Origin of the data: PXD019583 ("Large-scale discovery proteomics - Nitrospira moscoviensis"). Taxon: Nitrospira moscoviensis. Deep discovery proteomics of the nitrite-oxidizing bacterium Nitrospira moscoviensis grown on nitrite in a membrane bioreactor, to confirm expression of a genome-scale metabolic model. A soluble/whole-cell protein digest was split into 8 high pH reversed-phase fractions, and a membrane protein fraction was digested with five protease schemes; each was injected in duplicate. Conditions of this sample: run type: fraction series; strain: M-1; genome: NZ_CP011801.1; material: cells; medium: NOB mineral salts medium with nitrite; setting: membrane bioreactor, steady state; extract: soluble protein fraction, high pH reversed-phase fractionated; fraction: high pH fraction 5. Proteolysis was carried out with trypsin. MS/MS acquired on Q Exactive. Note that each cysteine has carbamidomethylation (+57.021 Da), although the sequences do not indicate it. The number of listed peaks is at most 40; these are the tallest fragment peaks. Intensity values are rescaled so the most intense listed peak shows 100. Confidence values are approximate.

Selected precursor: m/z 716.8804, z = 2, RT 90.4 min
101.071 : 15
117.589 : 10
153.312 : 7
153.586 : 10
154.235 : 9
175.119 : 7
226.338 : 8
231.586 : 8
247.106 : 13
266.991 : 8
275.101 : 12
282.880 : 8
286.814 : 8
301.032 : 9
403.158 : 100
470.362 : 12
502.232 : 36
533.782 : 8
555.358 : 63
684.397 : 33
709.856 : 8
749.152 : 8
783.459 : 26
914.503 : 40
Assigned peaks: 175.119 y1+ +R; 555.358 y5+; 684.397 y6+ +E; 783.459 y7+ +V; 914.503 y8+ +M; 275.101 b2-NH3+; 403.158 b3-NH3+; 502.232 b4-NH3+; 101.071 a1+
Assignment: QYQVMVEPGLLR (good)
Modifications: none
Molecular formula: C64H105N17O18S
Calculated monoisotopic mass: 1431.7544 Da
Mass error: -5.7 ppm
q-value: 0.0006
Taxon: Nitrospira moscoviensis
Precursor neutral mass: 1431.746 Da